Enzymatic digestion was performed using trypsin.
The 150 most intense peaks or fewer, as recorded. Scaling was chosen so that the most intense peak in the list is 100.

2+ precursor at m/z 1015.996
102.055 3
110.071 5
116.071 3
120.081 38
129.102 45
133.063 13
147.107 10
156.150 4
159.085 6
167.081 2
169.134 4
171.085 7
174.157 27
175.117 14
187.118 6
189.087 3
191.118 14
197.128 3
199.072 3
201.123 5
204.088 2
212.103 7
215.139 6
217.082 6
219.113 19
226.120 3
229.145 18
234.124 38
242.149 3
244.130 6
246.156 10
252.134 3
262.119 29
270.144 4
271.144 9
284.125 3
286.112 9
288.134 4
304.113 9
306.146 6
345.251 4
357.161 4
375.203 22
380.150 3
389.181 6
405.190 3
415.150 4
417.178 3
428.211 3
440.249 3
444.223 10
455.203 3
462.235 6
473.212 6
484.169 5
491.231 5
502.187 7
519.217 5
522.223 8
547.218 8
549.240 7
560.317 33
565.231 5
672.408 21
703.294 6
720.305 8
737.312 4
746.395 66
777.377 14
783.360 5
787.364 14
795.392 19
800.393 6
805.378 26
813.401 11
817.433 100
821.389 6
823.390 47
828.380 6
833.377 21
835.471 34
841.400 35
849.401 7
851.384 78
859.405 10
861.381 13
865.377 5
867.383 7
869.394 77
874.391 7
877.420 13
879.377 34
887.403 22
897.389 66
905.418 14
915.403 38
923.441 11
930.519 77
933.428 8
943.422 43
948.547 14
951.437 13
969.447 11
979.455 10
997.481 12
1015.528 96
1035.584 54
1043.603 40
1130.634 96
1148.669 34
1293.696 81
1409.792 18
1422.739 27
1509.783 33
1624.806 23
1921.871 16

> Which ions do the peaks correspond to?
175.117 = y1; 246.156 = y2; 560.317 = y5; 746.395 = y6; 817.433 = y7; 930.519 = y8; 1043.603 = y9; 1130.634 = y10; 1293.696 = y11; 1422.739 = y12; 1509.783 = y13; 1624.806 = y14; 219.113 = b2; 306.146 = b3; 522.223 = b5; 288.134 = b3-H2O; 389.181 = b4-H2O; 191.118 = a2; 304.113 = int(STD); 473.212 = int(AWTN); 102.055 = immonium E; 120.081 = immonium F

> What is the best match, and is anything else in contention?
FASTDSEYSLLAWTNVAR
Confidence in the match: very high, 99%

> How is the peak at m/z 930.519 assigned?
Assignment for m/z 930.519: y8, i.e. the last 8 residues (LAWTNVAR), charge 1+.

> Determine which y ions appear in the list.
y1, y2, y5, y6, y7, y8, y9, y10, y11, y12, y13 and y14.

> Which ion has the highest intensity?
The ion at m/z 817.433 is y7, corresponding to the last 7 residues (AWTNVAR), charge 1+.